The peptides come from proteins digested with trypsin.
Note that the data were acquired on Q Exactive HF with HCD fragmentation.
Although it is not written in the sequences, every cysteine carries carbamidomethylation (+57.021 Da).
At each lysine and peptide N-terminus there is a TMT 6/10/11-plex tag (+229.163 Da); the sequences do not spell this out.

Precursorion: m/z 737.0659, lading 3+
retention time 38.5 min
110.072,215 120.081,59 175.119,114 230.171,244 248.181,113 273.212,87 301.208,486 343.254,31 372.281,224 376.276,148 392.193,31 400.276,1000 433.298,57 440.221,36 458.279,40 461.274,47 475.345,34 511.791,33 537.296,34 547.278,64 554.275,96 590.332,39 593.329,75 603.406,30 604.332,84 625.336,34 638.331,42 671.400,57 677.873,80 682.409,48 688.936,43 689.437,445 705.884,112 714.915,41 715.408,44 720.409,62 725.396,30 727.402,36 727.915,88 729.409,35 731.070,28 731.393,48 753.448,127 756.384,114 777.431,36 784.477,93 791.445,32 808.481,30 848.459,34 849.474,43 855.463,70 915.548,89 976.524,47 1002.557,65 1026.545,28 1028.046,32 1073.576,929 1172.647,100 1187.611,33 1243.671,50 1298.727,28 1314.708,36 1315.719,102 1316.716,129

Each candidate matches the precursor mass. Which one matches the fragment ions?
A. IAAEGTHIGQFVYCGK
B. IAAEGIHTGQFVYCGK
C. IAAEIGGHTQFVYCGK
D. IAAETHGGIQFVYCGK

B, IAAEGIHTGQFVYCGK. The counts of b and y ions that match are 12 for A, 14 for B, 10 for C and 11 for D.

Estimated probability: 99%
Annotated peaks: 230.17 is tag ion | 110.07 is imm(H) | 376.28 is y1 | 756.38 is y4 | 784.48 is b6 | 604.33 is b10 2+ | 677.87 is b11 2+ | 593.33 is y3 | 855.46 is y5 | 120.08 is imm(F) | 433.30 is y2 | 671.40 is b5 | 731.39 is prec-NH3 3+ | 461.27 is b7 2+ | 727.40 is b12 2+ | 1187.61 is y8 | 511.79 is b8 2+ | 343.25 is b1 | 731.07 is prec-H2O 3+